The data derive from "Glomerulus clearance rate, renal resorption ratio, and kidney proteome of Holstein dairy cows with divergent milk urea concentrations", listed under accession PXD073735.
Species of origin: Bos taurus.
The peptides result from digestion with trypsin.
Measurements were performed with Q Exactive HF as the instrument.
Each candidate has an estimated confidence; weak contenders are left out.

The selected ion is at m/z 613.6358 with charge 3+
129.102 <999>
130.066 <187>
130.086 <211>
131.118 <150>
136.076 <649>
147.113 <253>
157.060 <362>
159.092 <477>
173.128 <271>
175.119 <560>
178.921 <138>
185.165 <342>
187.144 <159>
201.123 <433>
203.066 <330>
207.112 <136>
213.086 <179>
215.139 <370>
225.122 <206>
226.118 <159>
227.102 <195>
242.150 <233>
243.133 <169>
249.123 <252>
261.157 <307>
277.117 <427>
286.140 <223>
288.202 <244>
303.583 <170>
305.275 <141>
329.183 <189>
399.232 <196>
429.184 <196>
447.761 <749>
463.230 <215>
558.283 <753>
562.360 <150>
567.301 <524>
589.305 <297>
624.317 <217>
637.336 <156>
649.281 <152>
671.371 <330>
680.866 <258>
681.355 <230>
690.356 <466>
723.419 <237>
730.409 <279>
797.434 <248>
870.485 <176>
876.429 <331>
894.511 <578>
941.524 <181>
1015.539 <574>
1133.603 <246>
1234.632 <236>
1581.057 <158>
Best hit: SDFELNPDLHLPAENK
Estimated probability: 99%
Calculated mass: 1837.8846 Da
Mass error: +0.5 ppm
Explained intensity: 29%
Source protein: Nardilysin (NRDC, A0A3Q1LY70)
Order not shown by the fragments: F3-E4, P7-H10, P12-E14
Peak identities: [(129.10, "y1-H2O"), (130.09, "y1-NH3"), (147.11, "y1"), (203.07, "b2"), (261.16, "y2"), (463.23, "PDLH internal"), (558.28, "y5"), (567.30, "y10^2+"), (624.32, "y11^2+"), (671.37, "y6"), (680.87, "y12^2+"), (876.43, "y15^2+"), (1133.60, "y10")]